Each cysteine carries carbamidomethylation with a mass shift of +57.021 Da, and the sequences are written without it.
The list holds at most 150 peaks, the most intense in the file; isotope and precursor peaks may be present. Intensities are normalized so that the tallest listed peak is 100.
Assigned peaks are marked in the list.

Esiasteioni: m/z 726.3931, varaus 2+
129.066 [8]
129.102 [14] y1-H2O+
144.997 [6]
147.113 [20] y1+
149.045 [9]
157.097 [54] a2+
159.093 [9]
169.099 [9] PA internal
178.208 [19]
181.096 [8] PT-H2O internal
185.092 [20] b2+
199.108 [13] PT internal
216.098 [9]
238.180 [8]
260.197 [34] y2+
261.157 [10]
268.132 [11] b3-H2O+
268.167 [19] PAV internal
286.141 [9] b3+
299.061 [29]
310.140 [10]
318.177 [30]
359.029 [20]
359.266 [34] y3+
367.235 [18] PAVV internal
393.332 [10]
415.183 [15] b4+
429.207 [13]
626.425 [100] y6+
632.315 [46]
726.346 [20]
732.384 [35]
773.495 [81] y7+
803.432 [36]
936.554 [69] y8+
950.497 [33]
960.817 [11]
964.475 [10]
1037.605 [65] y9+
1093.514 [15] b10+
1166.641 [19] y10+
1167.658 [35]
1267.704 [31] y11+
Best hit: SPTETYFPAVVLK
Conf.: 99%
Modified residues: none
Intensity explained: 61%
Bond coverage: 9 of 12
Protein match: ATP-dependent RNA helicase (LOC113502953, A0A7E5WII5)
Protein positions: 220-232
Neutral mass: 1450.772 Da

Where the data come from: Species in the dataset: Spodoptera frugiperda and Trichoplusia ni. The sample: strain: High Five; material: cells; extract: tryptic peptides, high pH reversed-phase prefractionated; method: MaxQuant Andromeda peak list, HCD FTMS. For digestion, trypsin was used. Fragments with a clear isotope pattern were recalculated as singly charged ions.